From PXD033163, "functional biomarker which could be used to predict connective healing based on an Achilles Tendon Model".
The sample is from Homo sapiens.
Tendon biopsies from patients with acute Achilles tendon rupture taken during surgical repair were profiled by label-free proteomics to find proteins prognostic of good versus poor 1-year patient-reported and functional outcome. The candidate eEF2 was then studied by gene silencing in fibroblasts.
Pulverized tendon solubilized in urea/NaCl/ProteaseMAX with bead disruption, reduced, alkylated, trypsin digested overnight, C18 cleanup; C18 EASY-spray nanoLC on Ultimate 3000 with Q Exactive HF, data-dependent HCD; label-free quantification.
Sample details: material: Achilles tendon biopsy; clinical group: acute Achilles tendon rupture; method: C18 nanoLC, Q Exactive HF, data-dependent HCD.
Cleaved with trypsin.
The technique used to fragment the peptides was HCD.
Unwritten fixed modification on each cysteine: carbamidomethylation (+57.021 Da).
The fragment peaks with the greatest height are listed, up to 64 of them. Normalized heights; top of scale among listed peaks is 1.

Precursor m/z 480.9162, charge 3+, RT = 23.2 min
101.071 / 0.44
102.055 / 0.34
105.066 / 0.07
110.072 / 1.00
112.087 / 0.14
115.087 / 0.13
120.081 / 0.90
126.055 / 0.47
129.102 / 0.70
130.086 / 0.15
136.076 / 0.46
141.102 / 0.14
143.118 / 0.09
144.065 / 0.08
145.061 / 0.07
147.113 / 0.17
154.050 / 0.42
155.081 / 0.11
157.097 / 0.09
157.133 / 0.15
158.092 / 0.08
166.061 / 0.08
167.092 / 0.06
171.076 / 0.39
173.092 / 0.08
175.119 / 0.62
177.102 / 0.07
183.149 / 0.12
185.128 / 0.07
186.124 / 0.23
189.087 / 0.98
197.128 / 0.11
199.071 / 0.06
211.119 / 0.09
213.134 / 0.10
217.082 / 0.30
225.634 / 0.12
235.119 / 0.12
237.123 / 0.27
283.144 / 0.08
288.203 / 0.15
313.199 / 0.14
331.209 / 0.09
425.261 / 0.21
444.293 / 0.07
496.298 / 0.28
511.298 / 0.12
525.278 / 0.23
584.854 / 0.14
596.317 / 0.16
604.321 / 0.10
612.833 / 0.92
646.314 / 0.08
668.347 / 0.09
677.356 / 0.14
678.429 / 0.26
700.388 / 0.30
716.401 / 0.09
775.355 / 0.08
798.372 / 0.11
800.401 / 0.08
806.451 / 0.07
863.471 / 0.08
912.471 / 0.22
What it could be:
* SEGVRPDGFAHIR: 99%
Modified residues: none
Theoretical neutral mass: 1439.7270 Da
Precursor error: -0.1 ppm
Explained intensity: 55%
Bond coverage: 9 of 12
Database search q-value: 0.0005
Protein match: Collagen alpha-3(VI) chain (COL6A3, P12111)
Protein positions: 1444-1456
Neutral mass: 1439.727 Da
Annotated peaks:
E immonium: 102.055
H immonium: 110.072
R-NH3 immonium: 112.087
F immonium: 120.081
GV-CO internal: 129.102
GV internal: 157.097
y1-NH3: 158.092
y1: 175.119
a2: 189.087
b2-H2O: 199.071
y3(2+): 213.134
b2: 217.082
y2: 288.203
GVR internal: 313.199
y3: 425.261
y4: 496.298
y11-NH3(2+): 604.321
y11(2+): 612.833
y12-H2O(2+): 668.347
y12(2+): 677.356
y6: 700.388
b8: 798.372
y8: 912.471